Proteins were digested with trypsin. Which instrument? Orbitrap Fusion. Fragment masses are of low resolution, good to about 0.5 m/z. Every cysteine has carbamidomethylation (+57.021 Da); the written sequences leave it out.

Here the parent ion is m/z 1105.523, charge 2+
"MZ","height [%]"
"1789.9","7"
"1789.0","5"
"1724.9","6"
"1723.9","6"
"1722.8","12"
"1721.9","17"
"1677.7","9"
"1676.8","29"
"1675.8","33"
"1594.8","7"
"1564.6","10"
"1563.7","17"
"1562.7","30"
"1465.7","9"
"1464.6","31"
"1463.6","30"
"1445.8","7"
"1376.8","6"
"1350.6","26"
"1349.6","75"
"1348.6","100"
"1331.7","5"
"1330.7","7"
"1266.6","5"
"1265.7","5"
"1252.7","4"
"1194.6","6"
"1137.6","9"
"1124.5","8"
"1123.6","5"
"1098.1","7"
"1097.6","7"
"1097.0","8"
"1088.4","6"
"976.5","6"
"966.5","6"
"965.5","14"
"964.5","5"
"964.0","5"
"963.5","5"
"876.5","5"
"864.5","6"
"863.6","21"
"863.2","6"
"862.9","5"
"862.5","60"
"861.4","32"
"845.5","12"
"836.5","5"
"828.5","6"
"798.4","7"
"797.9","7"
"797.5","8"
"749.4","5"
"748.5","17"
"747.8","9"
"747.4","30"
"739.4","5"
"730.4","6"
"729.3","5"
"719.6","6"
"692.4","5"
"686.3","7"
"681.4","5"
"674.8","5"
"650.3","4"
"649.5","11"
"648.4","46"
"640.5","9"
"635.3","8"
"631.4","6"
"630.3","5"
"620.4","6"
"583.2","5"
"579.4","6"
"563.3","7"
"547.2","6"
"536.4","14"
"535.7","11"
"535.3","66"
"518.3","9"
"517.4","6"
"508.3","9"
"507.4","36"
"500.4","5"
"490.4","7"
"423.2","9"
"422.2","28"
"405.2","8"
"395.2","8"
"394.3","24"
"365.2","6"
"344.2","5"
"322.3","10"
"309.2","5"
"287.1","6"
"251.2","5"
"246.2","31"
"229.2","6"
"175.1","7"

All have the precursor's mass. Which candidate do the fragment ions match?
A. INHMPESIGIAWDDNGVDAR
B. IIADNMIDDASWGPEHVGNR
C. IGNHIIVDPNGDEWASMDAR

Pick C, IGNHIIVDPNGDEWASMDAR. Matched b and y ions per candidate: 9 for A, 1 for B and 19 for C.

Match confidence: 99%
Peaks accounted for: y1 175.1 | y2 246.2 | y5 579.4 | y6 650.3 | y7 836.5 | y8 965.5 | y10 1137.6 | y12 1348.6 | y12^2 674.8 | y13 1463.6 | y14 1562.7 | y15 1675.8 | y16 1789.0 | y17^2 963.5 | b4 422.2 | b5 535.3 | b6 648.4 | b7 747.4 | b8 862.5 | y2-17 229.2 | y3-17 344.2 | y12-18 1330.7 | b4-17 405.2 | b5-18 517.4 | b5-17 518.3 | b6-18 630.3 | b6-17 631.4 | b7-17 730.4 | b8-17 845.5 | a4 394.3 | a5 507.4 | a6 620.4 | a7 719.6 | b4 iso1 423.2 | b6 iso1 649.5 | y8 iso1 966.5 | y12 iso1 1349.6 | y13 iso1 1464.6 | y14 iso1 1563.7 | y15 iso1 1676.8